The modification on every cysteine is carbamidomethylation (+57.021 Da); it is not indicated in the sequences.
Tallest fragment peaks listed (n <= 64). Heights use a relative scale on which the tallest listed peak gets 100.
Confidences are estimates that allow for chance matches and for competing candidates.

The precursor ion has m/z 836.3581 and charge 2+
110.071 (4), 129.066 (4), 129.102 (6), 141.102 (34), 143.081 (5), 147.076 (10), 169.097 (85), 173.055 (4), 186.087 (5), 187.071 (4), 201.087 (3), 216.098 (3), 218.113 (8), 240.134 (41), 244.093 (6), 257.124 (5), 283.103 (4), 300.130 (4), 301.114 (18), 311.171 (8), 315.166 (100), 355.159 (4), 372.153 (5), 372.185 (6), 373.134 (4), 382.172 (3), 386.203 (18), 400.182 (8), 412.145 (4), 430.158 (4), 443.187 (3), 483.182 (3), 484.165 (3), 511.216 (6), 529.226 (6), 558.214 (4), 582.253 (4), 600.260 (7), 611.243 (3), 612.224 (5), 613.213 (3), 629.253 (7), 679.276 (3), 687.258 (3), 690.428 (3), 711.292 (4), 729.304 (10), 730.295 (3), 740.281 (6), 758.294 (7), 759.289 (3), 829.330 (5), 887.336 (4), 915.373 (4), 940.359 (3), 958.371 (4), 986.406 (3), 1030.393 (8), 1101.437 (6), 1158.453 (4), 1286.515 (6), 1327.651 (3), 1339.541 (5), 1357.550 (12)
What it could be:
  GN[+0.9840]QVEAEGEDAGQAPAAG, 95%
Mods: deamidation on N2; Mass error: -0.2 ppm; Explained intensity: 81%; Cleavages seen: 14 of 17; From protein: Peripherin-2 (PRPH2, P17810); Location: 329-346; Species: Bos taurus
Assignments:
129.066 y2-H2O
141.102 internal-AP-CO
143.081 internal-AA
147.076 y2
169.097 internal-AP
173.055 b2
186.087 internal-GQ
187.071 internal-EG
201.087 internal-EA
216.098 internal-N[+0.9840]Q-CO
218.113 y3
240.134 internal-APA
244.093 internal-N[+0.9840]Q
257.124 internal-AGQ
283.103 b3-H2O
301.114 b3
311.171 internal-APAA
315.166 y4
372.153 internal-DAGQ
372.185 a4
373.134 internal-GEDA
382.172 b4-H2O
386.203 y5
400.182 b4
511.216 b5-H2O
529.226 b5
582.253 b6-H2O
600.260 b6
711.292 b7-H2O
729.304 b7
915.373 b9
1030.393 b10
1101.437 b11
1158.453 b12
1286.515 b13
1339.541 b14-H2O
1357.550 b14

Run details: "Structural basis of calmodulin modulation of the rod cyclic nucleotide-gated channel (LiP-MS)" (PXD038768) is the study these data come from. In terms of species, the sample is from Bos taurus. The sample: material: rod outer segment membranes. Proteins were digested with trypsin. Tandem mass spectra were obtained on Orbitrap Exploris 480 by means of HCD fragmentation.